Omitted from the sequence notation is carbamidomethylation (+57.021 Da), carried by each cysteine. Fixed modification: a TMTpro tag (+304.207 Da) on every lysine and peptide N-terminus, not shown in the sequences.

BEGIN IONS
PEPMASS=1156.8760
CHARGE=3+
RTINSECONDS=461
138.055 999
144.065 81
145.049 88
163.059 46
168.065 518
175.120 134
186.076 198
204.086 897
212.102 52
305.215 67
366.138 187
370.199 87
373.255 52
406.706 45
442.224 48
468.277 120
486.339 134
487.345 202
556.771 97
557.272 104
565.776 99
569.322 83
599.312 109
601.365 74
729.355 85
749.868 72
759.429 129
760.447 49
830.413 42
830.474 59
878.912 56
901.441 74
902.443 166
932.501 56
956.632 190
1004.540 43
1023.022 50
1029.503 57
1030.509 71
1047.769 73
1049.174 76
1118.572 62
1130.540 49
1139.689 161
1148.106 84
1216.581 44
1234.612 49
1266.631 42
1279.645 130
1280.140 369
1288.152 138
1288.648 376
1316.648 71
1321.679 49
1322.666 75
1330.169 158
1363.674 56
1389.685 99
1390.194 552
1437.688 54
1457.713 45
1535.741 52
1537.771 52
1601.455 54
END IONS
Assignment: YTCTAQTIVDN[Glycan:HexNAc2Hex3]SSASADLVVR isolated at M+1 (confidence 90%)
Modified residues: an N-glycan of composition HexNAc2Hex3 on N11; Chemical formula: C136[13C]7H236N30[15N]2O64S; Theoretical neutral mass: 3466.6092 Da; Explained intensity: 65%; Organism: Homo sapiens; Residues the ladder does not order: I8-D10, S15-A16
Interpreted peaks:
138.055  HexNAc fragment oxonium
144.065  HexNAc fragment oxonium
168.065  HexNAc-2H2O oxonium
175.120  y(1)
186.076  HexNAc-H2O oxonium
204.086  HexNAc oxonium
305.215  tag ion
366.138  HexHexNAc oxonium
373.255  y(3)
468.277  b(1)
486.339  y(4)
569.322  b(2)
601.365  y(5)
729.355  b(3)
759.429  y(7)
830.413  b(4)
830.474  y(8)
901.441  b(5)
902.443  b(5) 13C
1004.540  y(10)
1029.503  b(6)
1030.509  b(6) 13C
1118.572  y(11)
1130.540  b(7)
1216.581  y(12)-NH3
1288.152  Y0^2+
1288.648  Y0^2+ 13C
1389.685  Y1^2+
1390.194  Y1^2+ 13C
1457.713  b(10)

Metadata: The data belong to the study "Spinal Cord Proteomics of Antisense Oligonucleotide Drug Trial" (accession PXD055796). This sample is of Homo sapiens origin. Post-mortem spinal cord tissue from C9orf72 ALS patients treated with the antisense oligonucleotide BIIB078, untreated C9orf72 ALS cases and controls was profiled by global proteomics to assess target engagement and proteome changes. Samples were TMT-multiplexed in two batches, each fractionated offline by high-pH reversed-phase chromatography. Recorded for this sample: run type: fraction series; material: spinal cord tissue; extract: high-pH reversed-phase peptide fraction; fraction: 60. Enzymatic digestion was performed using trypsin. The mass spectrometer used was Orbitrap Astral, with HCD as the fragmentation method.